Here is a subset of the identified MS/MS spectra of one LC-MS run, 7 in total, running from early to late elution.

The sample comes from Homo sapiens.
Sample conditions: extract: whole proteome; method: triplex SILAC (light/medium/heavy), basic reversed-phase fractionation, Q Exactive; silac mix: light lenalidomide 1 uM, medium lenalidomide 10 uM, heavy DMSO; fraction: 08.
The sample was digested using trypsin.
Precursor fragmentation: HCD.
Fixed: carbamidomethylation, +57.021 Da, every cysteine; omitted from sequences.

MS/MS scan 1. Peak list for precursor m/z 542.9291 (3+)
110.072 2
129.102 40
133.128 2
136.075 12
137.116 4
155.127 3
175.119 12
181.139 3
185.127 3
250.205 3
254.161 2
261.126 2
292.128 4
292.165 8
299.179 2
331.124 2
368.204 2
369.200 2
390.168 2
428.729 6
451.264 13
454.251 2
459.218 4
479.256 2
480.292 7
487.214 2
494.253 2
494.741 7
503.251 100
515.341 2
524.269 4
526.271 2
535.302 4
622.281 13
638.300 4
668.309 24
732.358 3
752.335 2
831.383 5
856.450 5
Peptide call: YKSQDPRNPHNDR [99%]
Order not fixed by the main ion series: S3-D5, P6-R7, P9-D12
Ions assigned: y8++ (503.251), y11++ (668.309), b5 (622.281), y1 (175.119), imm(Y) (136.075), b2 (292.165), y8-NH3++ (494.741), y5 (638.300), KSQD internal (459.218), y12++ (732.358), y6 (752.335), SQD internal (331.124), imm(H) (110.072), PR internal (254.161), PRN internal (368.204)

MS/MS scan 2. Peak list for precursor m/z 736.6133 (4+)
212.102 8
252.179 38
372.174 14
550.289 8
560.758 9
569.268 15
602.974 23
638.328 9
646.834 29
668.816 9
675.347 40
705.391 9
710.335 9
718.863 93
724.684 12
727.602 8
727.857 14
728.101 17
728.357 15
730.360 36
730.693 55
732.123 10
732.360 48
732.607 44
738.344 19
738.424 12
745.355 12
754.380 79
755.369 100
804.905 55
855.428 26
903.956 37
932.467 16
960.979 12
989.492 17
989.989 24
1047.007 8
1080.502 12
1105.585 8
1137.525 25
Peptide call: EKREPDPNGGGPTTASGPPAAAEEAQRPR [90%]
Order not fixed by the main ion series: E1-D6, P7-N8, P18-R29
Ions assigned: b6 (755.369), y14++ (718.863), y15++ (754.380), y16++ (804.905), y23+++ iso1 (730.693), precursor-NH3++++ (732.360), precursor-NH3++++ iso1 (732.607), y13++ (675.347), y18++ (903.956), y23+++ (730.360), y12++ (646.834), y17++ (855.428), b11 (1137.525), y21++ iso1 (989.989), y18+++ (602.974), b6-NH3 (738.344), y21++ (989.492), y19++ (932.467), b11++ (569.268), b15-H2O++ (745.355), y20++ (960.979), b10 (1080.502), b14-NH3++ (710.335), b11-NH3++ (560.758), y12-NH3++ (638.328), PN internal (212.102)

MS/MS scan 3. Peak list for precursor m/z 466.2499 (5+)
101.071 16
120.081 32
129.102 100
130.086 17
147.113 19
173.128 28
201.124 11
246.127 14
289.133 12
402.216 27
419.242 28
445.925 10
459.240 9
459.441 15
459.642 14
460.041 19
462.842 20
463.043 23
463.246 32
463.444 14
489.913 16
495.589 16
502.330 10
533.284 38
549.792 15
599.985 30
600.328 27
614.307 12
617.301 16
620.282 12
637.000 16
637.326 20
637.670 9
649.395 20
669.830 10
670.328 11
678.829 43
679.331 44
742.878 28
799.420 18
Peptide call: KCIQSILKEEGEHIREMVK [99%]
Order not fixed by the main ion series: K1-C2, G11-V18
Ions assigned: y1-H2O (129.102), y11++ iso1 (679.331), y11++ (678.829), y13+++ (533.284), precursor-NH3^5 iso2 (463.246), y15+++ (599.985), y12++ (742.878), b3 (402.216), precursor-NH3^5 iso1 (463.043), precursor-NH3^5 (462.842), y1 (147.113), y13++ (799.420), y1-NH3 (130.086), b5 (617.301), imm(Q) (101.071), y12+++ (495.589), y9++ (549.792), precursor-NH3^5 iso3 (463.444), b2 (289.133), y10++ (614.307), y11-H2O++ iso1 (670.328), y11-H2O++ (669.830)

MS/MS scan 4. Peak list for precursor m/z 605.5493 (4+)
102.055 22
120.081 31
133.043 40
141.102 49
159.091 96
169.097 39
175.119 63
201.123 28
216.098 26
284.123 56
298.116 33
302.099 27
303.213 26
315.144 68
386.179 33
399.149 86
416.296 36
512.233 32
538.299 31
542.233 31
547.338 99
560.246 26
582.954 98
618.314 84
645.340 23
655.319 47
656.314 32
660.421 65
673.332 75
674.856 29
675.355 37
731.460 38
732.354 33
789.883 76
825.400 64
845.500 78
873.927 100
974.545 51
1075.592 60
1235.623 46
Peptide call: WQASSLPADDLCTENAIMLKR [99%]
Order not fixed by the main ion series: W1-Q2
Ions assigned: y15++ (873.927), y4 (547.338), y15+++ (582.954), imm(W) (159.091), PADD internal (399.149), y10++ (618.314), y7 (845.500), y13++ (789.883), b6 (673.332), b2 (315.144), y5 (660.421), y14++ (825.400), y1 (175.119), y9 (1075.592), PAD internal (284.123), y8 (974.545), PA-CO internal (141.102), b6-H2O (655.319), y10 (1235.623), imm(C(cam)) (133.043), PA internal (169.097), y6 (731.460), y11++ iso1 (675.355), y3 (416.296), b3 (386.179), b2-NH3 (298.116), PADDL internal (512.233), y9++ (538.299), b5-H2O (542.233), y11++ (674.856), SL internal (201.123), ADD internal (302.099), y2 (303.213), b5 (560.246), imm(E) (102.055)

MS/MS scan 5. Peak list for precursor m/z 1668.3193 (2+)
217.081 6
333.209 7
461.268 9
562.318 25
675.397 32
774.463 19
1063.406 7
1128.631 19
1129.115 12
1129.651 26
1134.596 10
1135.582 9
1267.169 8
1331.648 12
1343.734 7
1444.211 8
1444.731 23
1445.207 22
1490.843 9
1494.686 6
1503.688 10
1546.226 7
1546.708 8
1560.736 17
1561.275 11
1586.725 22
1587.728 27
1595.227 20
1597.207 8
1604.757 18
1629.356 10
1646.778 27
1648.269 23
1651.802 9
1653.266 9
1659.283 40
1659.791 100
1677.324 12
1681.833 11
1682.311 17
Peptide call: SEMTPEELQKREEEEFNTGPLSVLTQSVK [90%]
Order not fixed by the main ion series: S1-E2, M3-T4, P5-E13, N17-T18, G19-S22, S27-V28
Ions assigned: precursor-NH3++ (1659.791), precursor-H2O++ (1659.283), y6 (675.397), b13 (1587.728), y5 (562.318), b28-NH3++ (1586.725), b28++ (1595.227), y7 (774.463), y11 (1128.631), y14 (1490.843), y4 (461.268), y25++ (1444.211), y13 (1343.734), y3 (333.209), b2 (217.081)

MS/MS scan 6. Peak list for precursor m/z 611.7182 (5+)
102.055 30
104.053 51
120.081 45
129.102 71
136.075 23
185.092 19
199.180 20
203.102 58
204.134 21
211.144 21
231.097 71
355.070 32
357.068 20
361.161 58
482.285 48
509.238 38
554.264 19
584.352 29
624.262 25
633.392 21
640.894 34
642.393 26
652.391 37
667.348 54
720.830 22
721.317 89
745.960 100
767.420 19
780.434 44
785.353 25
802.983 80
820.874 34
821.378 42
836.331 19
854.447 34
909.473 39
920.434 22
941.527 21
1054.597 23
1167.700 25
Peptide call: VKKLPLMALSTTMAESFKELDPDSSMGK [90%]
Order not fixed by the main ion series: V1-T12, S16-L20, S24-M26, G27-K28
Ions assigned: y7 (721.317), y1-H2O (129.102), y7++ (361.161), imm(M) (104.053), imm(F) (120.081), y15++ iso1 (821.378), y5 (509.238), y15++ (820.874), imm(E) (102.055), b12++ (642.393), y14++ (785.353), y6 (624.262), y13++ (720.830), y2 (204.134), b2-NH3 (211.144), b12-H2O++ (633.392), y8 (836.331)

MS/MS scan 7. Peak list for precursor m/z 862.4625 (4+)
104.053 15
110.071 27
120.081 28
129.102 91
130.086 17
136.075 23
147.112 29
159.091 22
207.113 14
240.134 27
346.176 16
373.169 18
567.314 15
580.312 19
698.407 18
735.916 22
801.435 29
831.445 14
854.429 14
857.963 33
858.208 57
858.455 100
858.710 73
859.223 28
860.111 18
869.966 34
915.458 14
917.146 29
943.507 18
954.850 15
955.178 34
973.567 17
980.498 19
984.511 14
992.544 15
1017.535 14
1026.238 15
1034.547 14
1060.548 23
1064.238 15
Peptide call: EKDVLIKDTTALSFFHMLNGAALRGEIETVK [90%]
Order not fixed by the main ion series: E1-D3, K7-L12, S13-F14, L18-V30
Ions assigned: precursor-NH3++++ iso1 (858.455), y1-H2O (129.102), precursor-NH3++++ iso2 (858.710), precursor-NH3++++ (858.208), y26+++ iso1 (955.178), y16++ (869.966), precursor-H2O++++ (857.963), y1 (147.112), y15++ (801.435), y25+++ (917.146), imm(F) (120.081), imm(H) (110.071), b2-H2O (240.134), y19++ (1060.548), y14++ (735.916), b17-NH3++ (980.498), y16+++ (580.312), b6 (698.407), b3 (373.169), y17++ (943.507), y1-NH3 (130.086), y27+++ (992.544), imm(M) (104.053), b5-H2O (567.314), y26+++ (954.850)